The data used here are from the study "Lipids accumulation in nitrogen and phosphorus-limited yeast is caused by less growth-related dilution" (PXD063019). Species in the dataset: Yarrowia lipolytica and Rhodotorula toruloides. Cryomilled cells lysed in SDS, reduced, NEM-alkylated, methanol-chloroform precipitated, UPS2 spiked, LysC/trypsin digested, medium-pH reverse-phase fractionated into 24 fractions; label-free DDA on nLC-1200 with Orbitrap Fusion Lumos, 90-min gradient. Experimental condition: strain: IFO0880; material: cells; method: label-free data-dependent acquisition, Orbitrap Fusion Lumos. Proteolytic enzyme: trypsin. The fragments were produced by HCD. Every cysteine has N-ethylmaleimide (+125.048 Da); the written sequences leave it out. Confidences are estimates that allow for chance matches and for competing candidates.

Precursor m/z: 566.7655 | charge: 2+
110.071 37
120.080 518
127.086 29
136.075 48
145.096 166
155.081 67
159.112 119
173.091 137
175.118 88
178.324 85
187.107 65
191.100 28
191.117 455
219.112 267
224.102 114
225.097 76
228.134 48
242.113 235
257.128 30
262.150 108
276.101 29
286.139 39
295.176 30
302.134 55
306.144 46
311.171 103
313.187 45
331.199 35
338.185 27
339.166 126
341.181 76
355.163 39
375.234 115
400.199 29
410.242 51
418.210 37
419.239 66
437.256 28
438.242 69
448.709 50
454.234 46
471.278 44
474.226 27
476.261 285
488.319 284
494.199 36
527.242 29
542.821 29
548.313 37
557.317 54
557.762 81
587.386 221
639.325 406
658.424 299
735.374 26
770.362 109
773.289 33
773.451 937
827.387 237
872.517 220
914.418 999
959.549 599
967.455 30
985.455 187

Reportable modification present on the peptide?
No.

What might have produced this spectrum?
FASGMYGPFR (secure)

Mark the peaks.
175.118 -> y1, 419.239 -> y3, 476.261 -> y4, 639.325 -> y5, 770.362 -> y6, 827.387 -> y7, 914.418 -> y8, 985.455 -> y9, 219.112 -> b2, 306.144 -> b3, 494.199 -> b5, 448.709 -> y8-H2O^2, 967.455 -> y9-H2O, 191.117 -> a2, 557.762 -> precursor-H2O^2, 127.086 -> int. GP-CO, 155.081 -> int. GP, 276.101 -> int. SGM, 120.080 -> immonium F, 136.075 -> immonium Y
Apparently also in the isolation window: ATSVDAVLLSR (2+, m/z 566.32): 173.091 -> b2, 262.150 -> y2, 375.234 -> y3, 488.319 -> y4, 587.386 -> y5, 658.424 -> y6, 773.451 -> y7, 872.517 -> y8, 959.549 -> y9